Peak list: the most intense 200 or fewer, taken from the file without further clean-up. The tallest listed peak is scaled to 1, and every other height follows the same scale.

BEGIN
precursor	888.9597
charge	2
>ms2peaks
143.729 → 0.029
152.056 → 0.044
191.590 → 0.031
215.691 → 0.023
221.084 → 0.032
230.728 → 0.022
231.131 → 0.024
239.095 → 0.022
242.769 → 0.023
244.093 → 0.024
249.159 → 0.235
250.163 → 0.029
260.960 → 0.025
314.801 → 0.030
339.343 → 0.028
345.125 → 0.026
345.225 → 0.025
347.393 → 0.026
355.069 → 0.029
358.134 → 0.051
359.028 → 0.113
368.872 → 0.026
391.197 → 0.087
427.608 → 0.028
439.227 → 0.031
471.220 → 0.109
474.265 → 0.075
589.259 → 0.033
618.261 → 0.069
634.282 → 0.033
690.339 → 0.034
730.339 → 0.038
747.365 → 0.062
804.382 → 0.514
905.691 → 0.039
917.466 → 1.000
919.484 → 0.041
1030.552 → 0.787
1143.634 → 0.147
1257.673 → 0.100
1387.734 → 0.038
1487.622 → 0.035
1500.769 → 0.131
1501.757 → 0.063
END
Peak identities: 345.225 is y3 | 474.265 is y4 | 690.339 is y6 | 804.382 is y7 | 917.466 is y8 | 1030.552 is y9 | 1143.634 is y10 | 1257.673 is y11 | 1500.769 is y13 | 391.197 is b3 | 634.282 is b5 | 747.365 is b6 | 730.339 is b6-NH3 | 249.159 is a2 | 244.093 is NE internal | 358.134 is NEN internal | 471.220 is INEN internal | 250.163 is a2 iso1
Top hit: YINENLIINTDELGR - 99%
Modifications: none; Molecular formula: C77H125N21O27; Calculated mass: 1775.9054 Da; Precursor mass error: -0.3 ppm; Backbone bonds with an ion: 10 of 14; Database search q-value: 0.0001; Observed mass: 1775.905 Da; Residues the ladder does not order: Y1-I2, T10-D11, L13-R15

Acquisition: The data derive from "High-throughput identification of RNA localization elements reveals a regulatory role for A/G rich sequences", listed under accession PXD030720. Material from Mus musculus was analysed. Recorded for this sample: material: RNA pull-down eluate from differentiated neuronal cell lysate; extract: desthiobiotinylated RNA affinity purification. Digested with trypsin. Acquisition was done on Q Exactive HF. Multiply charged fragments may be listed at their singly charged m/z, since the data were charge-deconvoluted.